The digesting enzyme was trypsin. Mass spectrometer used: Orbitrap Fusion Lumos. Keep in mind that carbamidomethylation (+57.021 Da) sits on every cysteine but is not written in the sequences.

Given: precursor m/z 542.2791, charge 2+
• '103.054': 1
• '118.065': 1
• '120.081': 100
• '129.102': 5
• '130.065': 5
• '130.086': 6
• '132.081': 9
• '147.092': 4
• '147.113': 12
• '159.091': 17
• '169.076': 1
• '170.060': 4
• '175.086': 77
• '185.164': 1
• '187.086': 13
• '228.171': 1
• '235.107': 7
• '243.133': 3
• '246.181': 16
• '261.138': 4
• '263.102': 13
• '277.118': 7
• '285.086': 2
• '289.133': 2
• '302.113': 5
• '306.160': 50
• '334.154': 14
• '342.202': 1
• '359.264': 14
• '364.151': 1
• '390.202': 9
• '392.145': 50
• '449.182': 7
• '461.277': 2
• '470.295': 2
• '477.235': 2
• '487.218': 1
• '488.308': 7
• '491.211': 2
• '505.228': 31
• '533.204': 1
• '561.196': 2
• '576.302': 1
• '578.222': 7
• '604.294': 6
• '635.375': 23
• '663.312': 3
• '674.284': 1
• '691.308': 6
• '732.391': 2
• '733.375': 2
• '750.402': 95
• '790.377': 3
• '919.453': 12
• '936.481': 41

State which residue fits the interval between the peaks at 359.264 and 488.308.
Delta = 129.044; match: glutamate (E) (residue mass 129.043).

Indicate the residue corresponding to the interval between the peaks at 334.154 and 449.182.
It works out to 115.028, which fits aspartate (D) (residue mass 115.027).

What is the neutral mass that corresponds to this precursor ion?
1082.544 Da, which is the difference m/z − 1.00728 multiplied by 2.

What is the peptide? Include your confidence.
FWDFELVK
Estimated probability: 99%

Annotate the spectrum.
147.113 y1
246.181 y2
359.264 y3
488.308 y4
635.375 y5
750.402 y6
936.481 y7
334.154 b2
449.182 b3
129.102 y1-H2O
130.086 y1-NH3
228.171 y2-H2O
470.295 y4-H2O
732.391 y6-H2O
733.375 y6-NH3
919.453 y7-NH3
306.160 a2
235.107 int. DF-CO
243.133 int. EL
263.102 int. DF
277.118 int. FE
302.113 int. WD
342.202 int. ELV
390.202 int. FEL
392.145 int. DFE
505.228 int. DFEL
578.222 int. WDFE
120.081 imm F
159.091 imm W

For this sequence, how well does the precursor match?
The theoretical m/z is 542.2791, which gives an error of 0.0 ppm.